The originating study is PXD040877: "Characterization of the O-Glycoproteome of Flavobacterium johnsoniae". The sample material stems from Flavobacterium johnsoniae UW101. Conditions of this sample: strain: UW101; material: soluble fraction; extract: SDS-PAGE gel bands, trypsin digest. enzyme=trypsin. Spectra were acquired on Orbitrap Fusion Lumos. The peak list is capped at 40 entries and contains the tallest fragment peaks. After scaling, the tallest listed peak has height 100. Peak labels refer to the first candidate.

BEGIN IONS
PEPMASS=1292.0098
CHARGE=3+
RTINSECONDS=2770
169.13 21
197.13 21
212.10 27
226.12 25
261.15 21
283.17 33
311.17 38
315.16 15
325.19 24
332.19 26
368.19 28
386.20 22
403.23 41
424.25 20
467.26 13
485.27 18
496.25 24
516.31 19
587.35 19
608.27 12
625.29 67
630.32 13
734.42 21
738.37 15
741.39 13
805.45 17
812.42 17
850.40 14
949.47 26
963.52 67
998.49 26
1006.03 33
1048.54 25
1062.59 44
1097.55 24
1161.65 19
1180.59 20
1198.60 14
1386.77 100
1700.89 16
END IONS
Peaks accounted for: y2 +NK 261.15 | y3 +A 332.19 | y4 +A 403.23 | y5 +L 516.31 | y6 +A 587.35 | y7 +F 734.42 | y8 +A 805.45 | y10 +GT 963.52 | y11 +V 1062.59 | y12 +V 1161.65 | y14 +PQ 1386.77 | y17 +GQE 1700.89 | y21^2+ 1006.03 | b4 315.16 | b5 +A 386.20 | b6 +V 485.27 | b8 +QQ 741.39 | b9 +A 812.42 | b11 +AD 998.49 | b12 +V 1097.55 | b13 +T 1198.60 | b5-18 368.19 | b6-18 467.26 | b13-18 1180.59 | int PV-28 169.13 | int PV 197.13 | int NP 212.10 | int PQ 226.12 | int NPV 311.17 | int PQV 325.19 | int NPVL 424.25 | int PGGVGQ 496.25
Putative IDs:
- SAGVAVQQAADVTLENPVLPGGVGQEPQVVGTAFALAANK | 0.99
Modified residues: none
Calculated mass: 3873.0272 Da
Error: -5.1 ppm
Bonds covered: 21 of 39
Source protein: Periplasmic chaperone PpiD (Fjoh_1415, A5FK18)
Position in protein: 595-634
Measured neutral mass: 3873.008 Da
Order not fixed by the main ion series: S1-V4, A10-D11, L14-L19, P20-V23, G24-E26, P27-Q28, G31-T32, N39-K40